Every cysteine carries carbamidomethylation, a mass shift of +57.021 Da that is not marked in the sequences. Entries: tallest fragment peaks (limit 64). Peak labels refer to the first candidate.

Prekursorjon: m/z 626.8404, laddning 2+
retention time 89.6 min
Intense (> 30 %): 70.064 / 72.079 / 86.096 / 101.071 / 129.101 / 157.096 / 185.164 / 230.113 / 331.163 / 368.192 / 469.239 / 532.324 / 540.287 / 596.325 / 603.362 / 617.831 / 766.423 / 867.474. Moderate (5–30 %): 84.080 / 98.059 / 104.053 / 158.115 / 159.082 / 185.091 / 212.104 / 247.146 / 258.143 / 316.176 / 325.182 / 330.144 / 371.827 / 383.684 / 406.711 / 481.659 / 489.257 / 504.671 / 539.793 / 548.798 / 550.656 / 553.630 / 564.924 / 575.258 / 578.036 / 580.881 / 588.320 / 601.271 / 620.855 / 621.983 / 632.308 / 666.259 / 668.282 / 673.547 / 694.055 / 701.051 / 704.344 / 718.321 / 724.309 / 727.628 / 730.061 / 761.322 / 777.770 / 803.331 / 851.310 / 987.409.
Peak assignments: 532.324 -> y4, 603.362 -> y5, 766.423 -> y6, 867.474 -> y7, 548.798 -> y9²⁺, 157.096 -> b1, 258.143 -> b2, 489.257 -> y8-H2O²⁺, 539.793 -> y9-H2O²⁺, 540.287 -> y9-NH3²⁺, 368.192 -> b3-H2O, 469.239 -> b4-H2O, 632.308 -> b5-H2O, 129.101 -> a1, 617.831 -> parent-H2O²⁺, 212.104 -> internal-TQ-H2O, 230.113 -> internal-TQ, 331.163 -> internal-TQT, 70.064 -> imm(P), 86.096 -> imm(L/I), 101.071 -> imm(Q)
Sequences that fit:
1. [+43.0058]-LTQTYAPFLR 90%
Modified residues: carbamylation on the N-terminus; Formula: C58H89N15O16; Mass error: +4.0 ppm; Intensity explained: 52%; Bond coverage: 6 of 9; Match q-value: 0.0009; Neutral mass: 1251.666 Da; Residues the ladder does not order: P7-R10

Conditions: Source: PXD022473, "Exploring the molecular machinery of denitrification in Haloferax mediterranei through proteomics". Species sampled: Haloferax mediterranei ATCC 33500. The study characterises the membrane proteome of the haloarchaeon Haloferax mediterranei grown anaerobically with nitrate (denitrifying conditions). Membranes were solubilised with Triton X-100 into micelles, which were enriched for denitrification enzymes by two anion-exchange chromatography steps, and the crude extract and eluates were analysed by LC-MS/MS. Digestion protease: trypsin. Fragmentation type: CID.